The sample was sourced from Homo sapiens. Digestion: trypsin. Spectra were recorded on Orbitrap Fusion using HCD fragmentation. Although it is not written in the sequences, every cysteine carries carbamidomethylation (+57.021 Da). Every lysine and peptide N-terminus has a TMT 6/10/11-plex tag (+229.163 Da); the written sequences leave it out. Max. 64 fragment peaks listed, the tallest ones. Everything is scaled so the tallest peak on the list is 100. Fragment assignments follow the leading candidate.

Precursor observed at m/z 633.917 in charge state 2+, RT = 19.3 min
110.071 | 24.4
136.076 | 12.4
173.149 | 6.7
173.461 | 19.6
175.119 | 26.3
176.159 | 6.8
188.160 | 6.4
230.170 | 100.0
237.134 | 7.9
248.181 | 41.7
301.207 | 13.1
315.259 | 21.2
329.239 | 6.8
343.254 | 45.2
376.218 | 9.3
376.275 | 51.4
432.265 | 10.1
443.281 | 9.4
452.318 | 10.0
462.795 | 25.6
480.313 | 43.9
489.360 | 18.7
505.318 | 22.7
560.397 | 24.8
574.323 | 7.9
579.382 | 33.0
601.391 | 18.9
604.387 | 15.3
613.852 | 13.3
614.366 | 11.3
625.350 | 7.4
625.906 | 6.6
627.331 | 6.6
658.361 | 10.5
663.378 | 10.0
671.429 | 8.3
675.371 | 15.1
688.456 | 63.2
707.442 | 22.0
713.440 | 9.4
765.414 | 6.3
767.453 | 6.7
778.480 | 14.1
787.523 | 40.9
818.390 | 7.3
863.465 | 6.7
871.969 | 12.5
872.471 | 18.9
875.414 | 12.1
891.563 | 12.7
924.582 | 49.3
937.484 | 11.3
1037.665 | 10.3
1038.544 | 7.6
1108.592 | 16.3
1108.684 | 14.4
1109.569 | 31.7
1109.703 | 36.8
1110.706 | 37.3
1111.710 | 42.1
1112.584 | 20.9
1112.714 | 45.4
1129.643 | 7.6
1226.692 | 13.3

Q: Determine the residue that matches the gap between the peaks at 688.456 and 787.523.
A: A gap of 99.067 fits valine (V), residue mass 99.068.

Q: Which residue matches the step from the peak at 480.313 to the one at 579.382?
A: The step is 99.069; valine (V) has residue mass 99.068 and matches it.

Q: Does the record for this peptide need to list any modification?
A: No, nothing to report.

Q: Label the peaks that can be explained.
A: immonium H (110.071); tag ion (230.170); a1 (315.259); b1 (343.254); y1 (376.275); a2 (452.318); y6^2+ (462.795); b2 (480.313); y2 (489.360); y3 (560.397); b3 (579.382); y4-NH3 (671.429); y4 (688.456); b4 (707.442); b5 (778.480); y5 (787.523); b6 (891.563); y6 (924.582)

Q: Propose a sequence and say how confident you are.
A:
1. LHVQALK (prob. 99%)

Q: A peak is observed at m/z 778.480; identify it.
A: Ion: b5. m/z: 778.480. Corresponds to the first 5 residues (LHVQA), charge 1+.

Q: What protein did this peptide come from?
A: Meiosis-specific nuclear structural protein 1 (MNS1, Q8NEH6), residues 26 to 32.

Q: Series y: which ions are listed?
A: y1, y2, y3, y4, y5 and y6.